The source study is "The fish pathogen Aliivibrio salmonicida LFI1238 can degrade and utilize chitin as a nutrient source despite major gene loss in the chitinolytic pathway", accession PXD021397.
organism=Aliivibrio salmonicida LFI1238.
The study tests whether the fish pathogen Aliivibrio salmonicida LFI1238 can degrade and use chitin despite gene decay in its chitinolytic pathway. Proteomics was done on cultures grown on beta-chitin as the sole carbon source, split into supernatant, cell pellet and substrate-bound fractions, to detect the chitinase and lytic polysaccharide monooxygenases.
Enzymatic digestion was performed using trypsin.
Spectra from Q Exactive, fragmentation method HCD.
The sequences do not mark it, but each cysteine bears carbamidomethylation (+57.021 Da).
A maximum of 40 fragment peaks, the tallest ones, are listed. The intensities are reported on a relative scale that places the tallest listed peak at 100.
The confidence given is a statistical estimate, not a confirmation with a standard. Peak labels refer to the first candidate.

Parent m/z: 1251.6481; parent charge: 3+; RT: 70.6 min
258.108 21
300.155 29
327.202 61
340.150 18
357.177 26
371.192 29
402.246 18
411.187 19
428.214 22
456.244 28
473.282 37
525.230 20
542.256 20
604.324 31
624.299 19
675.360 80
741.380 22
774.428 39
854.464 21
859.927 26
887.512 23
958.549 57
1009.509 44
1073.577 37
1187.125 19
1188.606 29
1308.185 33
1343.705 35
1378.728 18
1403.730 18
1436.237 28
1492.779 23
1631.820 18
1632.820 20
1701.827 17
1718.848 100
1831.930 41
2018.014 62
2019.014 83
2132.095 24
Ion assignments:
- 258.108: internal-EQ
- 300.155: internal-VEA
- 327.202: b3
- 357.177: internal-QVE
- 371.192: internal-LEQ
- 402.246: y3
- 428.214: internal-QVEA
- 456.244: b4
- 473.282: y4
- 604.324: y5
- 624.299: b6-NH3
- 675.360: y6
- 774.428: y7
- 859.927: y16^2
- 887.512: y8
- 958.549: y9
- 1009.509: y18^2
- 1073.577: y10
- 1188.606: y11
- 1378.728: y25^2
- 1403.730: y13
- 1436.237: y26^2
- 1492.779: y27^2
- 1631.820: y15
- 1632.820: y15 iso1
- 1701.827: y16-NH3
- 1718.848: y16
- 1831.930: y17
- 2018.014: y18
- 2019.014: y18 iso1
Best match: VQVEANQLDAALEQLIWISNNSKDDALVAMAQVR - firm, 99%
Modified residues: none
Molecular formula: C162H266N46O54S
Backbone bonds with an ion: 19 of 33
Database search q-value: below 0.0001
Protein's organism: Aliivibrio salmonicida
Neutral mass: 3751.922 Da
Order taken from the database: V1-V3, A5-Q7, A10-I16, S22-K23, Q32-R34